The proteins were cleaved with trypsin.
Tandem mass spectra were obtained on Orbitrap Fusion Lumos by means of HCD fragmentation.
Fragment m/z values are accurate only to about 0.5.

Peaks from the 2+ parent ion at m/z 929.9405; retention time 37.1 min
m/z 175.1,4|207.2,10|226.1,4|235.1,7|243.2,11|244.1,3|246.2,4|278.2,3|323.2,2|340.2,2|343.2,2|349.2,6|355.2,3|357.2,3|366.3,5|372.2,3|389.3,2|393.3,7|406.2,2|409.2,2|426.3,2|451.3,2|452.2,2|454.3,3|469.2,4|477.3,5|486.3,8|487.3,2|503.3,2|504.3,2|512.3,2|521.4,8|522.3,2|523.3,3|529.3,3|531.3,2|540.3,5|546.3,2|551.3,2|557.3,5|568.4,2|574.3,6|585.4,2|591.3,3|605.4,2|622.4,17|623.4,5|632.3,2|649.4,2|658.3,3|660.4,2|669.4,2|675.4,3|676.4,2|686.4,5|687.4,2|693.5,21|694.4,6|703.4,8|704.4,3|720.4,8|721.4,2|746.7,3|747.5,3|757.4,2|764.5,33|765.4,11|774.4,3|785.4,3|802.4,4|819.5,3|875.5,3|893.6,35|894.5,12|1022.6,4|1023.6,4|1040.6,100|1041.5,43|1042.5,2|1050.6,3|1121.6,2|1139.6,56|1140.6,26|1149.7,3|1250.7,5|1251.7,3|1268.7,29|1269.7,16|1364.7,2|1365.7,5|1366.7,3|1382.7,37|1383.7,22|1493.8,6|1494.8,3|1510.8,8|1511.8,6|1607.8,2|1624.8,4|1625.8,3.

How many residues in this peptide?
Length: 16 residues.

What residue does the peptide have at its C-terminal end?
Arginine, symbol R.

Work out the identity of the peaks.
y1 175.1
y2 246.2
y3 393.3
y4 521.4
y5 622.4
y6 693.5
y7 764.5
y8 893.6
y9 1040.6
y10 1139.6
y11 1268.7
y12 1382.7
y13 1510.8
y14 1624.8
b2 235.1
b3 349.2
b4 477.3
b5 591.3
b6 720.4
b7 819.5
y4-18 503.3
y4-17 504.3
y5-17 605.4
y6-18 675.4
y7-17 747.5
y8-18 875.5
y9-18 1022.6
y9-17 1023.6
y10-18 1121.6
y11-18 1250.7
y12-18 1364.7
y12-17 1365.7
y13-17 1493.8
y14-17 1607.8
b5-17 574.3
b6-17 703.4
b7-17 802.4
b10-17 1149.7
a2 207.2
y4 isotope 522.3
y5 isotope 623.4
y6 isotope 694.4
b6-17 isotope 704.4
b6 isotope 721.4
y7 isotope 765.4
y9 isotope 1041.5
y10 isotope 1140.6
y11 isotope 1269.7
y12-17 isotope 1366.7
y12 isotope 1383.7
y13-17 isotope 1494.8
y13 isotope 1511.8
y14 isotope 1625.8

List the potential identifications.
AYNQNEVFEAATQFAR
Assignment confidence: firm, 99%

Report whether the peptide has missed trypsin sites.
None present.

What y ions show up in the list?
y1, y2, y3, y4, y5, y6, y7, y8, y9, y10, y11, y12, y13 and y14.

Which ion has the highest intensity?
That's y9 at m/z 1040.6, in other words the last 9 residues (FEAATQFAR), charge 1+.

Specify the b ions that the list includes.
b2, b3, b4, b5, b6 and b7.